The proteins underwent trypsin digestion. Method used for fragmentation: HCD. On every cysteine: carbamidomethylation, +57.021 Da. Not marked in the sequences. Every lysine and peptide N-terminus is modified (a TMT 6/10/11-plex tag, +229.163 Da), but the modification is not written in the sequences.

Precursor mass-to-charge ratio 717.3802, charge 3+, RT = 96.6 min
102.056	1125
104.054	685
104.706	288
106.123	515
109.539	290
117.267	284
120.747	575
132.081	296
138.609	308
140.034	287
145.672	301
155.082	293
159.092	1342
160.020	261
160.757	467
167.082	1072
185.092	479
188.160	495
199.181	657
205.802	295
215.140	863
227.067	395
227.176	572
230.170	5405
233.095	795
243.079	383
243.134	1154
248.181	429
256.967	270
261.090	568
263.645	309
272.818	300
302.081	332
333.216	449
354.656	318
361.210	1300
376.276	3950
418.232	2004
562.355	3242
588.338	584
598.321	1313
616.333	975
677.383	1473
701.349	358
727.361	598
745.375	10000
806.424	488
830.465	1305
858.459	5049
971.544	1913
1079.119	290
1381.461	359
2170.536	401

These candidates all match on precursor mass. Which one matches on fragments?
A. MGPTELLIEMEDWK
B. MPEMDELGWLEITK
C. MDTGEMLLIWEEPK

MGPTELLIEMEDWK, listed as A. How many b and y ions does each candidate match? 10 for A, 2 for B and 2 for C.

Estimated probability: 0.99
Assigned peaks: {"b5": 745.375, "intact tag": 230.170, "b6": 858.459, "y1": 376.276, "y2": 562.355, "b2": 418.232, "b7": 971.544, "y3": 677.383, "imm. W": 159.092, "b4-H2O": 598.321, "a6": 830.465, "b1": 361.210, "EL internal": 243.134, "imm. E": 102.056, "b4": 616.333, "EL-CO internal": 215.140, "EM-CO internal": 233.095, "imm. M": 104.054, "LL-CO internal": 199.181, "b5-H2O": 727.361, "a4": 588.338, "LL internal": 227.176, "EM internal": 261.090, "y4": 806.424, "a1": 333.216, "EM-H2O internal": 243.079, "GP internal": 155.082}